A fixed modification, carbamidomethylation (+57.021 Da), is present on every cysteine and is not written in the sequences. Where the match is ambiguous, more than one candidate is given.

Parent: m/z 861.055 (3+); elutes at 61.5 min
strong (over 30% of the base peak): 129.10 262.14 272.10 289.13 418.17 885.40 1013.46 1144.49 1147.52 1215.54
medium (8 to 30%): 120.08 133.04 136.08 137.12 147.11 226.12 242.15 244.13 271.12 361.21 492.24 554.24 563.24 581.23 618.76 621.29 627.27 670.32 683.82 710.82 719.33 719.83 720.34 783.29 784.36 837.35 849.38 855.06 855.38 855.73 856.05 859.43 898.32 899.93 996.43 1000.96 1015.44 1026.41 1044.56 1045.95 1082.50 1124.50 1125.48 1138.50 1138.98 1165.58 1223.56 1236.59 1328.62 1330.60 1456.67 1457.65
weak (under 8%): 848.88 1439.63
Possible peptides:
1) CKEYSDDKVQLAMQTYEMVDK | 99%
Modifications: only the fixed ones
Calculated mass: 2580.1546 Da
Explained intensity: 76%
Cleavages seen: 18 of 20
Precursor neutral mass: 2580.143 Da
Stretches of unproven order: C1-K2, S5-D6
Fragment annotation: {"y1-H2O+": 129.10, "a1+": 133.04, "immonium Y": 136.08, "y1+": 147.11, "internal QL": 242.15, "y2-H2O+": 244.13, "y2+": 262.14, "b2-H2O+": 271.12, "b2-NH3+": 272.10, "b2+": 289.13, "y3+": 361.21, "b3+": 418.17, "y4+": 492.24, "b9-H2O++": 554.24, "b9++": 563.24, "b4+": 581.23, "b10-NH3++": 618.76, "y5+": 621.29, "b10++": 627.27, "b11++": 683.82, "b12-NH3++": 710.82, "b12++": 719.33, "y12-H2O++": 719.83, "b6+": 783.29, "y6+": 784.36, "b14++": 848.88, "prec-NH3+++": 855.38, "y7+": 885.40, "b7+": 898.32, "y15++": 899.93, "y8-NH3+": 996.43, "y17++": 1000.96, "y8+": 1013.46, "b8+": 1026.41, "y18++": 1082.50, "b9+": 1125.48, "y19-NH3++": 1138.50, "y9+": 1144.49, "y10+": 1215.54, "y11+": 1328.62, "y12-NH3+": 1439.63, "y12+": 1456.67}

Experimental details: The origin of the sample is Homo sapiens. Experimental condition: extract: whole proteome; method: triplex SILAC (light/medium/heavy), basic reversed-phase fractionation, Q Exactive; silac mix: light lenalidomide 1 uM, medium lenalidomide 10 uM, heavy DMSO; fraction: 23. Proteolysis: trypsin. For these spectra the fragmentation method was HCD.